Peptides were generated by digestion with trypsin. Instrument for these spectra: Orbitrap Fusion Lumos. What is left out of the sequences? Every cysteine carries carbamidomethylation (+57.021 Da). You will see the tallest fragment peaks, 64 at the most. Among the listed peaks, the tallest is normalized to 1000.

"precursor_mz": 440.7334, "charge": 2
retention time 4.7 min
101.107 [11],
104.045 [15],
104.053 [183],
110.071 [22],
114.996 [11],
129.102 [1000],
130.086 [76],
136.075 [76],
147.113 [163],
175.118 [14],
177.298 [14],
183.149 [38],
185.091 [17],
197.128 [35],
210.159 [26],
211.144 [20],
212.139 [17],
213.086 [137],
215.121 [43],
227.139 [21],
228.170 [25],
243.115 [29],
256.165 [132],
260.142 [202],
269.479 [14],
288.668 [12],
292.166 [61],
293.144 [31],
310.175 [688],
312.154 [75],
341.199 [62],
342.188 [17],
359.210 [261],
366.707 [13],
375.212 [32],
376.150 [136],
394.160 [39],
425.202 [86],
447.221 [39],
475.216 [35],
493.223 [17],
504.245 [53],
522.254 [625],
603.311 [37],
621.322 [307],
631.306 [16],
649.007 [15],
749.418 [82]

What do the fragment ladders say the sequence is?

The neutral mass calculated from the precursor m/z 440.7334 and charge 2+ is 879.452 Da.

y ladder, read from the C-terminal end, beginning with water plus a proton (19.018):
y1 147.113: +128.095 = K
y2 310.175: +163.062 = Y
y3 425.202: +115.027 = D
y4 522.254: +97.052 = P
y5 621.322: +99.068 = V
y6 749.418: +128.096 = K
Interval from the last y ion to the full peptide (MH+): 131.04 = M

b series, N-terminal end first, starting from the mass of a proton (1.007):
b2 260.142: +259.135 = a gap that fits K + M (order open)
b3 359.210: +99.068 = V

The match is MKVPDYK (calculated mass 879.452 Da).

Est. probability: 0.99
Fragment annotation: Imm-K (101.107), Imm-M (104.053), y1-H2O (129.102), y1-NH3 (130.086), Imm-Y (136.075), y1 (147.113), internal PD-CO (185.091), internal VP (197.128), internal PD (213.086), internal KV (228.170), b2-NH3 (243.115), b2 (260.142), y2-H2O (292.166), y2 (310.175), internal VPD (312.154), b3-H2O (341.199), b3-NH3 (342.188), b3 (359.210), y6^2+ (375.212), internal PDY (376.150), y3 (425.202), internal VPDY (475.216), y4-H2O (504.245), y4 (522.254), y5-H2O (603.311), y5 (621.322), y6 (749.418)